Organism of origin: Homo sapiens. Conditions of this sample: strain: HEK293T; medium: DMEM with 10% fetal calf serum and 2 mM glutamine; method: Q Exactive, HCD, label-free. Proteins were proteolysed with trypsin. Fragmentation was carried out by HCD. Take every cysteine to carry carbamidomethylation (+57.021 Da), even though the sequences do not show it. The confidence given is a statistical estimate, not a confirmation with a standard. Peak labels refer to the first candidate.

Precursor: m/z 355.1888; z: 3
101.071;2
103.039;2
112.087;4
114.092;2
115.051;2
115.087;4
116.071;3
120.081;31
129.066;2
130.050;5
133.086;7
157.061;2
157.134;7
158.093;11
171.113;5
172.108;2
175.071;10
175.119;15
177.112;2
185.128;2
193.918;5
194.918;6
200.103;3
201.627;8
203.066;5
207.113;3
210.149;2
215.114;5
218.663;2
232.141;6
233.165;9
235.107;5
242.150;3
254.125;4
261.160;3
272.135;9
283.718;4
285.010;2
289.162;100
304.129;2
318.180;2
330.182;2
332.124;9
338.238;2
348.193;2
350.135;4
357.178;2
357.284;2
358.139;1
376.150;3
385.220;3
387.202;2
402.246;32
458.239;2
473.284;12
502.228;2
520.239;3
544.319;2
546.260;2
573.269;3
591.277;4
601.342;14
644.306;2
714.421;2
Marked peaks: 175.119 is y1 +R, 232.141 is y2 +G, 289.162 is y3 +G, 402.246 is y4 +L, 201.627 is y4^2, 473.284 is y5 +A, 544.319 is y6 +A, 601.342 is y7 +G, 714.421 is y8 +L, 203.066 is b2 +DS, 350.135 is b3 +F, 520.239 is b5 +LG, 591.277 is b6 +A, 158.093 is y1-NH3, 215.114 is y2-NH3, 272.135 is y3-NH3, 385.220 is y4-NH3, 332.124 is b3-H2O, 502.228 is b5-H2O, 573.269 is b6-H2O, 644.306 is b7-H2O, 175.071 is a2, 101.071 is internal-GA-CO, 115.051 is internal-GG, 129.066 is internal-GA, 157.134 is internal-AL-CO, 171.113 is internal-LG, 185.128 is internal-AL, 200.103 is internal-GAA, 207.113 is internal-SF-CO, 233.165 is internal-FL-CO, 235.107 is internal-SF, 242.150 is internal-LGA, 261.160 is internal-FL, 318.180 is internal-FLG, 330.182 is internal-SFL-H2O, 348.193 is internal-SFL, 112.087 is imm(R-NH3), 120.081 is imm(F)
Call: DSFLGAALGGR, 0.99
Formula: C46H74N14O15; Monoisotopic mass: 1062.5458 Da; Precursor error: -1.2 ppm; Cleavages seen: 9 of 10; Protein: Prolyl hydroxylase EGLN2 (EGLN2, Q96KS0); Order not fixed by the main ion series: D1-S2